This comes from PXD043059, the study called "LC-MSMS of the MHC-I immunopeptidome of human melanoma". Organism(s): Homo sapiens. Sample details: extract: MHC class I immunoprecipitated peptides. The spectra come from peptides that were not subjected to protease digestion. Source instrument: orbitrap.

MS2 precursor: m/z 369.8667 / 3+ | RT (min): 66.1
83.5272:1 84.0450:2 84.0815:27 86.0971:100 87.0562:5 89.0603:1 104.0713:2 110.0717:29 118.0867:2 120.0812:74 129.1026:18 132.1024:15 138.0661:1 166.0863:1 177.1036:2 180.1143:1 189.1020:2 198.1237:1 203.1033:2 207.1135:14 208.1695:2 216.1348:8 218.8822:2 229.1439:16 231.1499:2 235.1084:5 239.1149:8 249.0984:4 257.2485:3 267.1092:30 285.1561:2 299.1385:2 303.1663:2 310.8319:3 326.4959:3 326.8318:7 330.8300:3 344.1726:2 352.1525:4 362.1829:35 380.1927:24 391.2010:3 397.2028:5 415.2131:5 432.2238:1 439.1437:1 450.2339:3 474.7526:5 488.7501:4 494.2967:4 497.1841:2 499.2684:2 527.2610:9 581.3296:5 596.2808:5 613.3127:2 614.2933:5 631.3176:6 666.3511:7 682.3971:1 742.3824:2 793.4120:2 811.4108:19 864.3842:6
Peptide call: HELFSKSFI
Estimated confidence: very strong
Runners-up: nothing close
Modified residues: none; Calculated monoisotopic mass: 1106.5760 Da; Precursor error: +2.0 ppm; Share of listed intensity explained: 78%; Bonds covered: 7 of 8; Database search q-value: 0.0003; Protein: Gamma-adducin (ADD3, Q9UEY8); Location: 612-620; Observed mass: 1106.578 Da; Order not fixed by the main ion series: H1-E2
Identified fragments: 84.05 [imm. E-H2O], 84.08 [imm. K-NH3], 86.10 [imm. L/I], 110.07 [imm. H], 120.08 [imm. F], 132.10 [y(1)], 198.12 [int SK-H2O], 207.11 [int FS-CO], 216.13 [int SK], 235.11 [int FS], 239.11 [a(2)], 249.10 [b(2)-H2O], 267.11 [b(2)], 285.16 [int SKS-H2O], 303.17 [int SKS], 362.18 [b(3)-H2O], 380.19 [b(3)], 415.21 [b(7) 2+], 450.23 [int FSKS], 488.75 [b(8) 2+], 494.30 [y(4)], 499.27 [a(4)], 527.26 [b(4)], 581.33 [y(5)], 596.28 [b(5)-H2O], 614.29 [b(5)], 742.38 [b(6)], 811.41 [b(7)-H2O]